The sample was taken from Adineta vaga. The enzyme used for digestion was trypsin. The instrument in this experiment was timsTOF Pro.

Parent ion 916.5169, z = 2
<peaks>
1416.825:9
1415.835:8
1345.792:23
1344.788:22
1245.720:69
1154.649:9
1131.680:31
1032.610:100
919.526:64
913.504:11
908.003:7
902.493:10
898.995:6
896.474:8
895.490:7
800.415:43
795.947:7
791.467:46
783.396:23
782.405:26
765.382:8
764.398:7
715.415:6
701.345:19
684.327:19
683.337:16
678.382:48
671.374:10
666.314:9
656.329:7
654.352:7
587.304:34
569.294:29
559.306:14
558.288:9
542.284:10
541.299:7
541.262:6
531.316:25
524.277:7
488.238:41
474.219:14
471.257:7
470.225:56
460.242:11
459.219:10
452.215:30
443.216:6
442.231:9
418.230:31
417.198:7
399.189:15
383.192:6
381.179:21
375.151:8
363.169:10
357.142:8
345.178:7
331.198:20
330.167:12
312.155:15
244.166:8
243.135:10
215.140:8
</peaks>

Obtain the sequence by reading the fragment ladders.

Converting the precursor at m/z 916.5169 (2+) to neutral mass gives 1831.019 Da.

The y series goes from the C-terminus, and its starting value is water plus a proton (19.018):
y2 244.166: +225.148 = a gap that may be K + P (this step gives no order)
y3 331.198: +87.032 = S
y4 418.230: +87.032 = S
y5 531.316: +113.086 = L/I
y6 678.382: +147.066 = F
y7 791.467: +113.085 = L/I
y8 919.526: +128.059 = Q
y9 1032.610: +113.084 = L/I
y10 1131.680: +99.070 = V
y11 1245.720: +114.040 = N
y12 1344.788: +99.068 = V
y13 1415.835: +71.047 = A
MH+ - last y ion: 416.19 = a stretch of undetermined residues

b ladder from the N-terminus, baseline proton = 1.007:
b2 243.135: +242.128 = a gap that may be E + L/I, or K + N (this step gives no order)
b3 330.167: +87.032 = S
b4 417.198: +87.031 = S
b5 488.238: +71.040 = A
b6 587.304: +99.066 = V
b7 701.345: +114.041 = N
b8 800.415: +99.070 = V
b9 913.504: +113.089 = L/I
b11 1154.649: +241.145 = a gap that may be L/I + Q (this step gives no order)

That gives <242.128>SSAVNVLQLFLSS<225.148>; these steps do not settle the rest. L = Leu or Ile.

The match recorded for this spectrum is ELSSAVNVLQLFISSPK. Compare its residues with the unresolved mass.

- EL: calculated 242.127, observed 242.128
- PK: calculated 225.148, observed 225.148
Calculated mass 1831.009 Da; observed 1831.019 Da.

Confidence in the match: 99%
Fragment ions: 1032.610 -> y9; 1245.720 -> y11; 919.526 -> y8; 470.225 -> b5-H2O; 678.382 -> y6; 791.467 -> y7; 800.415 -> b8; 488.238 -> b5; 587.304 -> b6; 418.230 -> y4; 1131.680 -> y10; 569.294 -> b6-H2O; 782.405 -> b8-H2O; 531.316 -> y5; 1345.792 -> y12 13C; 783.396 -> b8-NH3; 1344.788 -> y12; 331.198 -> y3; 701.345 -> b7; 684.327 -> b7-NH3; 683.337 -> b7-H2O; 312.155 -> b3-H2O; 399.189 -> b4-H2O; 559.306 -> a6; 330.167 -> b3; 460.242 -> a5; 913.504 -> b9; 243.135 -> b2; 902.493 -> y8-NH3; 1154.649 -> b11; 896.474 -> b9-NH3; 244.166 -> y2; 215.140 -> a2; 1415.835 -> y13; 908.003 -> precursor-NH3++; 417.198 -> b4; 895.490 -> b9-H2O; 345.178 -> SSAV internal